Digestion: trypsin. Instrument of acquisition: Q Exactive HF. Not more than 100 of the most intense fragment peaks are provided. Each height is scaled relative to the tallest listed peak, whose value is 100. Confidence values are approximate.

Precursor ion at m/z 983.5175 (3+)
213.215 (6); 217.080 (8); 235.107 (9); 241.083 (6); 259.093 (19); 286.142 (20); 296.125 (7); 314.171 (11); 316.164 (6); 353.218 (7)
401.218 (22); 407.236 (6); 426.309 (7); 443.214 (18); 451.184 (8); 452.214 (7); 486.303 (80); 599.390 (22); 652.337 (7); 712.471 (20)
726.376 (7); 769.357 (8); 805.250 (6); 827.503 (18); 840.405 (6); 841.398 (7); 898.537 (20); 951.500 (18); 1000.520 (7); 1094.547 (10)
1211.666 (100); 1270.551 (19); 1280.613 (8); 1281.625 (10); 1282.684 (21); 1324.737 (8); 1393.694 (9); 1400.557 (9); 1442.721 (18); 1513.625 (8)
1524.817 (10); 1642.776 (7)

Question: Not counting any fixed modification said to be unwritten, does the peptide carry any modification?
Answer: Yes. On the peptide: carbamidomethylation on C14.

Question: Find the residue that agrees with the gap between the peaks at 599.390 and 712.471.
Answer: That is a gap of 113.081, so it matches leucine or isoleucine (L/I) (residue mass 113.084).

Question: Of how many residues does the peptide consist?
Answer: 26 residues long.

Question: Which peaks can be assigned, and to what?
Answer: y11 (1211.666); y4 (486.303); y5 (599.390); y12 (1282.684); y8 (898.537); y6 (712.471); internal-EE (259.093); b4 (443.214); y13 (1442.721); y7 (827.503); b3 (314.171); b10 (1094.547); b11+i (1281.625); b12 (1393.694); b11 (1280.613); internal-SE (217.080); internal-PPEQ (452.214); internal-EE-18 (241.083)

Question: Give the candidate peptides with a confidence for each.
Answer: {"ALEEPPEQTVWILC(cam)APSEADLLPTIR": "fairly confident"}

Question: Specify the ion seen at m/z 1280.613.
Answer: What appears at m/z 1280.613 is b11, namely the first 11 residues (ALEEPPEQTVW), charge 1+.

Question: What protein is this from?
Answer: DNA polymerase III subunit delta (NMQ05_13855, A0ACD4B3F4, Microbacterium maritypicum), residues 134 to 159 (not unique: other genes encoding it, 2).

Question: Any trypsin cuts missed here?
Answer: No.